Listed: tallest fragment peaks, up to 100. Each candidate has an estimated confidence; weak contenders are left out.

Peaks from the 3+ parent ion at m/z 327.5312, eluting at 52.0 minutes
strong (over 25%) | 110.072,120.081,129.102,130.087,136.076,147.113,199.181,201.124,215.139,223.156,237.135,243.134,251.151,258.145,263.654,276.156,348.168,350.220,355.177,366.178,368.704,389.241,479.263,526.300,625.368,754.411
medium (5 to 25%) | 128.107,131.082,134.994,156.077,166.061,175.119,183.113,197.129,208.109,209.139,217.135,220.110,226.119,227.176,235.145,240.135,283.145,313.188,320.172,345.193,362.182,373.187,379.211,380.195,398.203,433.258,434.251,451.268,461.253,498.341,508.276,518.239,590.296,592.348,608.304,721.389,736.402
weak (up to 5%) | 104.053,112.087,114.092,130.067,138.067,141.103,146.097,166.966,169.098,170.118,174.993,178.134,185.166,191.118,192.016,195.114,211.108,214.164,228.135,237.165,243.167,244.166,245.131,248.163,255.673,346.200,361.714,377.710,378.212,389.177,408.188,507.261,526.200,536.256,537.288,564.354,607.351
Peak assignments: 110.072 imm(H); 129.102 y1-H2O+; 130.067 y2-NH3++; 130.087 y1-NH3+; 147.113 y1+; 199.181 a2+; 227.176 b2+; 258.145 y2-H2O+; 263.654 y4++; 276.156 y2+; 313.188 y5++; 348.168 int. EVH-H2O; 350.220 int. VHI; 362.182 int. HIE-H2O; 366.178 int. EVH; 368.704 y6-H2O++; 377.710 y6++; 380.195 int. HIE; 389.241 y3+; 434.251 y7++; 479.263 int. LEVH; 526.300 y4+; 564.354 a5+; 592.348 b5+; 625.368 y5+; 736.402 y6-H2O+; 754.411 y6+
Proposed sequence: ILEVHIEK (high)
Modifications: none
Chemical formula: C45H77N11O13
Monoisotopic mass: 979.5702 Da
Precursor error: +1.6 ppm
Bonds covered: 7 of 7
Source protein: DnaJ-1 (C7AQY9)
Measured neutral mass: 979.572 Da
Residues whose order the peaks leave open: none

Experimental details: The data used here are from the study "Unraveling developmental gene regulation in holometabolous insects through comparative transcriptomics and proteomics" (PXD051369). The sample under study is from Bombyx mori. The sample: material: whole animal; time: pupa, day 3 post-pupation; stage: pupa. Protein digestion was performed with trypsin. Mass spectrometer: Orbitrap Exploris 480. Fragmentation method: HCD.